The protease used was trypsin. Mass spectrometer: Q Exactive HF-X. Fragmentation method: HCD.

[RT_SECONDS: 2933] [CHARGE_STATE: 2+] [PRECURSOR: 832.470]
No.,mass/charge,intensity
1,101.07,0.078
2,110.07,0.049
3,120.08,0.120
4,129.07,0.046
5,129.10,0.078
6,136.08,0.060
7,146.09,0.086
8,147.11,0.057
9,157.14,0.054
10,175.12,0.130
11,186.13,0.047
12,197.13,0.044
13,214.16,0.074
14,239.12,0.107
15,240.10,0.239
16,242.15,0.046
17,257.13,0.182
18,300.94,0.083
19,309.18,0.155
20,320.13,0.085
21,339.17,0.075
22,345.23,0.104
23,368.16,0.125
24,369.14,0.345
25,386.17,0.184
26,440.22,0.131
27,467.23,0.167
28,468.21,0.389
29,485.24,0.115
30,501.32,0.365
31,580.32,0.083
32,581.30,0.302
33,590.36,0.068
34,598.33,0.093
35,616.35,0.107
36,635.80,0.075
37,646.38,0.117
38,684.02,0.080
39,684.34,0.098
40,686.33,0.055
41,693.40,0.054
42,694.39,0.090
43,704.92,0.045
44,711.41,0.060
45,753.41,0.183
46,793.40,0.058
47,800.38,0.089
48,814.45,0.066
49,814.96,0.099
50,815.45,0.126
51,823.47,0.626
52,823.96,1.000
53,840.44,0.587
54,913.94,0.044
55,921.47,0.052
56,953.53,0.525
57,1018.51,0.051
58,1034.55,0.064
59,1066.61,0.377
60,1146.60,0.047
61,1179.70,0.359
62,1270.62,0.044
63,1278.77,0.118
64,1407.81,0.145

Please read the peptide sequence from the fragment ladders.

The precursor ion at m/z 832.470 carries charge 2+, so its neutral mass is 1662.925 Da.

y series read C-terminus first; origin at water plus a proton (19.018):
y1 175.12: +156.10 = R
y3 345.23: +170.11 = perhaps A + V, or G + L/I (order unknown)
y? 501.32: +156.09 = perhaps R, or G + V (order unknown)
y? 616.35: +115.03 = D
y? 753.41: +137.06 = H
y? 840.44: +87.03 = S
y? 953.53: +113.09 = L/I
y? 1066.61: +113.08 = L/I
y? 1179.70: +113.09 = L/I
y? 1278.77: +99.07 = V
y? 1407.81: +129.04 = E
End of the y ladder to MH+: 256.12 = perhaps Q + Q

The b ladder begins at 1.007 (a proton) and is read from the N-terminus:
b2 257.13: +256.12 = perhaps Q + Q
b3 386.17: +129.04 = E
b4 485.24: +99.07 = V
b5 598.33: +113.09 = L/I
b6 711.41: +113.08 = L/I

Reading, N- to C-terminus: [gap 256.12]EVLLLSHD[gap 156.09][gap 170.11]R (unresolved stretches are given as masses). I and L are not distinguished.

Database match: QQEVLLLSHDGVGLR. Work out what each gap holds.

- QQ: calculated 256.117, observed 256.12
- GV: calculated 156.090, observed 156.09
- GL: calculated 170.106, observed 170.11
Its calculated mass is 1662.905 Da, and the precursor gives 1662.925.

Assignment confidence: near certain, 99%
Assignments: 823.96 (parent-NH3^2), 823.47 (parent-H2O^2), 840.44 (y8), 953.53 (y9), 468.21 (b4-NH3), 1066.61 (y10), 501.32 (y5), 1179.70 (y11), 369.14 (b3-NH3), 581.30 (b5-NH3), 240.10 (b2-NH3), 386.17 (b3), 753.41 (y7), 257.13 (b2), 467.23 (b4-H2O), 1407.81 (y13), 175.12 (y1), 368.16 (b3-H2O), 1278.77 (y12), 485.24 (b4), 239.12 (b2-H2O), 616.35 (y6), 345.23 (y3), 598.33 (b5), 694.39 (b6-NH3), 580.32 (b5-H2O), 101.07 (a1), 590.36 (y11^2), 711.41 (b6), 693.40 (b6-H2O), 110.07 (imm H), 1146.60 (b10-NH3)